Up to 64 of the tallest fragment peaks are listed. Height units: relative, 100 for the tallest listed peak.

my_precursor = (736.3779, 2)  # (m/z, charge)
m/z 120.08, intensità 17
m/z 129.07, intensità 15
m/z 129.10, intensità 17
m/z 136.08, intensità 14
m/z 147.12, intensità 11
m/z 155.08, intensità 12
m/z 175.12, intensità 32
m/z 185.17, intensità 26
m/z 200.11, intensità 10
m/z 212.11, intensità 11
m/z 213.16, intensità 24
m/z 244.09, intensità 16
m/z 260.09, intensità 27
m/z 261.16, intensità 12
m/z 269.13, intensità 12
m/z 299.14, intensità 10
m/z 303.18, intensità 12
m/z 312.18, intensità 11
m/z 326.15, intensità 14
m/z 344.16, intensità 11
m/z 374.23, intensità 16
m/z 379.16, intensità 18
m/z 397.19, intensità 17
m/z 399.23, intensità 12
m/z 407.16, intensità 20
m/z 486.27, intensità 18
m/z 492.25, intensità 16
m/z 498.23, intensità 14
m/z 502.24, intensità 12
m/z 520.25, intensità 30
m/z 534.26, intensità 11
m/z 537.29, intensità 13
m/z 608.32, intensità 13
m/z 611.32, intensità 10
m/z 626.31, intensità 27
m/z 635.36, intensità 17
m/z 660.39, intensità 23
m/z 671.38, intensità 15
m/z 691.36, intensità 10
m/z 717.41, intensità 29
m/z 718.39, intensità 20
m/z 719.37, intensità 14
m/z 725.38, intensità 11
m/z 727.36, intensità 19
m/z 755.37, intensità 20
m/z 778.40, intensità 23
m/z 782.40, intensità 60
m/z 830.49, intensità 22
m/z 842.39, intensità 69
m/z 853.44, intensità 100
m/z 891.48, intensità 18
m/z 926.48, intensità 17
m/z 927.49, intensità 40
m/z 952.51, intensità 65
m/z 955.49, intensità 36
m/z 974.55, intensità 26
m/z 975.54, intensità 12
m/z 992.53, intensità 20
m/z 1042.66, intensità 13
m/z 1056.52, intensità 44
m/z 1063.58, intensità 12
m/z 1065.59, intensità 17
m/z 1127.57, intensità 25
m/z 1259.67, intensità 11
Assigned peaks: y1 175.12, y2 312.18, y5 626.31, y6 725.38, y7 782.40, y8 853.44, y9 952.51, y10 1065.59, b3 260.09, b4 407.16, b5 520.25, b5-H2O 502.24, a4 379.16, a5 492.25, immonium F 120.08
Possible sequences:
- SGDFLVAGVGQEHR | firm
Elemental formula: C63H98N20O21 | Monoisotopic mass: 1470.7215 Da | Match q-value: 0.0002 | Protein: U3 small nucleolar RNA-interacting protein 2 (RRP9, O43818) | Position in protein: 432-445 | Specificity: one end was not made by the enzyme | Stretches of unproven order: S1-D3, G10-E12

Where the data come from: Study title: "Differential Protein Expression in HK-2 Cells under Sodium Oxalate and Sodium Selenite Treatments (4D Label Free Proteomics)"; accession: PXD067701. Organism: Homo sapiens. Recorded for this sample: strain: HK-2; material: cells. The proteins underwent trypsin digestion. Fragmentation was carried out by HCD, with Q Exactive as the instrument.